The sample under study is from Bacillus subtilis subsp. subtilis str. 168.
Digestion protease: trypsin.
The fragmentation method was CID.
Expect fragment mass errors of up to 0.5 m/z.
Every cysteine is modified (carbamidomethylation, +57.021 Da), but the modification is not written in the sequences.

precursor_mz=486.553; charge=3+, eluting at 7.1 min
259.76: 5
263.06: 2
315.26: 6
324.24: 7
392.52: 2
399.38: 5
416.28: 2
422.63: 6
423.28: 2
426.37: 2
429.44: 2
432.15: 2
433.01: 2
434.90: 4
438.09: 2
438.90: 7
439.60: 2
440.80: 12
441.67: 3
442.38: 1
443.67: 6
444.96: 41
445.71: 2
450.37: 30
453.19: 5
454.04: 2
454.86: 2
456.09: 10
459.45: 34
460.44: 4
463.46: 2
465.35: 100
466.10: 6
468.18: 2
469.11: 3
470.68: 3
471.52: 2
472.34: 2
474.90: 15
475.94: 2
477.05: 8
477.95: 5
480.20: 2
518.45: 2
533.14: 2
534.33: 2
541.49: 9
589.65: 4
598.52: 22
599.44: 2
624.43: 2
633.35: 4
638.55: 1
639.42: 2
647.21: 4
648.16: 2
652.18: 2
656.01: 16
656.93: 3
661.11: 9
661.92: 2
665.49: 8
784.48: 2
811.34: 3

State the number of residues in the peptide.
The peptide is 11 residues long.

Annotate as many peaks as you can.
mz,ion
263.06,b2
324.24,y5++
459.45,y7++
470.68,b7++
518.45,y4
541.49,y8++
598.52,y9++
656.01,y10++
811.34,b6

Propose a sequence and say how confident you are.
M[Oxidation]DNYRDENRTK
Probability: 0.99

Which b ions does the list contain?
b2, b6 and b7.

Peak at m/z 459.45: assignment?
The identity of the m/z 459.45 peak is y7++: the last 7 residues (RDENRTK), charge 2+.